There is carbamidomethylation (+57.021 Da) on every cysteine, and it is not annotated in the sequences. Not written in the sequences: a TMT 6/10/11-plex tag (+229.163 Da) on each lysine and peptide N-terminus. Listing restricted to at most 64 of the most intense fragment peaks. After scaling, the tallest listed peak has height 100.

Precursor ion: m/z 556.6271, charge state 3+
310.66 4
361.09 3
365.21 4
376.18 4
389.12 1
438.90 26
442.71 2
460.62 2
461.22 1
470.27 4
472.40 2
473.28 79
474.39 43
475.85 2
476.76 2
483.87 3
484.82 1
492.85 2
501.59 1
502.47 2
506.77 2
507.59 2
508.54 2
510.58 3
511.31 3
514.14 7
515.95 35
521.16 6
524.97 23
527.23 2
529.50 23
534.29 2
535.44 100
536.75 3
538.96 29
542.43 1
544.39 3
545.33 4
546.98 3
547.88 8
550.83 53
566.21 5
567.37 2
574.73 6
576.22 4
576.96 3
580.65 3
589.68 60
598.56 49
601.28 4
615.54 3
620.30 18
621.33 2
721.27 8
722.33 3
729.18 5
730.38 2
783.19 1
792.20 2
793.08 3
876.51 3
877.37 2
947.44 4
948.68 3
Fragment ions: 376.18 y1 +K, 473.28 y2 +P, 620.30 y3 +M(ox), 310.66 y3 2+, 721.27 y4 +T, 361.09 y4 2+, 470.27 y6 2+ +M(ox)A, 534.29 y7 2+ +Q, 601.28 b3 +AHY, 438.90 b5 2+ +QM(ox), 947.44 b6 +A, 524.97 b7 2+ +T, 598.56 b8 2+ +M(ox), 515.95 b7-H2O 2+, 589.68 b8-H2O 2+ or b8-NH3 2+, 550.83 precursor-H2O 3+, 621.33 y3 M+1, 722.33 y4 M+1
Possible sequences: {"AHYQM(ox)ATM(ox)PK": "high"}
Mods: oxidation on M5 and oxidation on M8
Chemical formula: C67[13C]8H120N16[15N]2O20S2
Monoisotopic mass: 1666.8577 Da
Mass error: +1.1 ppm
Explained intensity: 55%
Protein match: Uncharacterized protein YMR178W (YMR178W, Q03219)
Residues the ladder does not order: A1-Y3

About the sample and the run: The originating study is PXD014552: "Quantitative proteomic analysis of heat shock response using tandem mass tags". The sample was sourced from Saccharomyces cerevisiae. Conditions of this sample: run type: fraction series; method: TMT 2-plex, multinotch SPS-MS3, Orbitrap Fusion; fraction: fraction 20. Fragments were measured at unit resolution, so match them within 0.5 m/z.